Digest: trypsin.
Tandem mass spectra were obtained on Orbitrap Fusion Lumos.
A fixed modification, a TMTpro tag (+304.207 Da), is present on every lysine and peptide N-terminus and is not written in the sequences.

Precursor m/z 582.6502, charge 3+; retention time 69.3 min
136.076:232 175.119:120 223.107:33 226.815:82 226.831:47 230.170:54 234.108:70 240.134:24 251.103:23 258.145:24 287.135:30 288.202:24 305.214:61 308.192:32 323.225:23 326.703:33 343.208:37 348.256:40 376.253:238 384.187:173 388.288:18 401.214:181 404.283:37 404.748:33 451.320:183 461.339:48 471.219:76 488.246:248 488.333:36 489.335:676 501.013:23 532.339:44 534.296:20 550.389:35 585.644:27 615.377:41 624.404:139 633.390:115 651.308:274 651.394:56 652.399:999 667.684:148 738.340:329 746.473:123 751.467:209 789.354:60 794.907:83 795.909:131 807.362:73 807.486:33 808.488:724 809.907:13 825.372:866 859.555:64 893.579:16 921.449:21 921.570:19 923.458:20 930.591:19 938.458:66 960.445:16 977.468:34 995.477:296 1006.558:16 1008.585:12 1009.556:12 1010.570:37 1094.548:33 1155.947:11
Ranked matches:
  ALYVGISSYSPER [confident, 99%]
Molecular formula: C73[13C]7H125N17[15N]2O24 | Error: -1.9 ppm | Share of listed intensity explained: 77% | Bond coverage: 11 of 12 | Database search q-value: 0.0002 | Stretches of unproven order: P11-E12
Fragment matches:
175.119  y1
401.214  y3
488.246  y4
651.308  y5
738.340  y6
825.372  y7
938.458  y8
995.477  y9
1094.548  y10
376.253  b1
489.335  b2
652.399  b3
751.467  b4
808.488  b5
921.570  b6
287.135  y2-NH3
384.187  y3-NH3
471.219  y4-NH3
807.362  y7-H2O
977.468  y9-H2O
348.256  a1
461.339  a2
624.404  a3
893.579  a6
223.107  internal SY-CO
240.134  internal GIS-H2O
251.103  internal SY
258.145  internal GIS
136.076  imm. Y
305.214  cleaved tag